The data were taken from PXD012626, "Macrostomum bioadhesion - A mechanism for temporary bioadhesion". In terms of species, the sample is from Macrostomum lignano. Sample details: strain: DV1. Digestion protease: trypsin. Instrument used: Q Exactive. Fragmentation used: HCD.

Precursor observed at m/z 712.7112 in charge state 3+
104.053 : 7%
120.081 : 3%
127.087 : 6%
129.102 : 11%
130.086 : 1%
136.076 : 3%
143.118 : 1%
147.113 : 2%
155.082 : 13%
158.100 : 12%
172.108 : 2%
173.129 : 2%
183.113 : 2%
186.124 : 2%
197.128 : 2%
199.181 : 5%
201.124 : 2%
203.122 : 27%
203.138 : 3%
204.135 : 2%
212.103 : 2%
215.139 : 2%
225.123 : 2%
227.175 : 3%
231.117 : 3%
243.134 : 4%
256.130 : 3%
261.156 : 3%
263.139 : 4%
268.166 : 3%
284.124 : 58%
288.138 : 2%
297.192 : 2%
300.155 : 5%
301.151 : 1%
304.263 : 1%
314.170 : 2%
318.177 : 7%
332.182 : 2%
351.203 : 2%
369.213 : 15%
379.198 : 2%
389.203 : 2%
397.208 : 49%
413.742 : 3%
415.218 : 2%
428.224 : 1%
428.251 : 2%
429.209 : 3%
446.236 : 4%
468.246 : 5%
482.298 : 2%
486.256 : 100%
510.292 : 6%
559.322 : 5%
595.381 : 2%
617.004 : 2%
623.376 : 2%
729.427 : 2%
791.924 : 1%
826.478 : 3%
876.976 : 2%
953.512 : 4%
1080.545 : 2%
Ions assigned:
104.053: M immonium
129.102: y1-H2O+
130.086: y1-NH3+
147.113: y1+
186.124: y2-H2O+
203.122: a2+
204.135: y2+
231.117: b2+
261.156: y3+
288.138: b3+
301.151: y4-NH3+
318.177: y4+
413.742: y9++
429.209: y5-NH3+
446.236: y5+
559.322: y6+
617.004: y18+++
729.427: y8+
826.478: y9+
953.512: y19++
Interpretation: MVGPGLNLRQDEPGIIQGGGK - very strong
Modifications: none
Theoretical neutral mass: 2135.1157 Da
Precursor error: -1.8 ppm
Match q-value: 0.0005
Precursor neutral mass: 2135.112 Da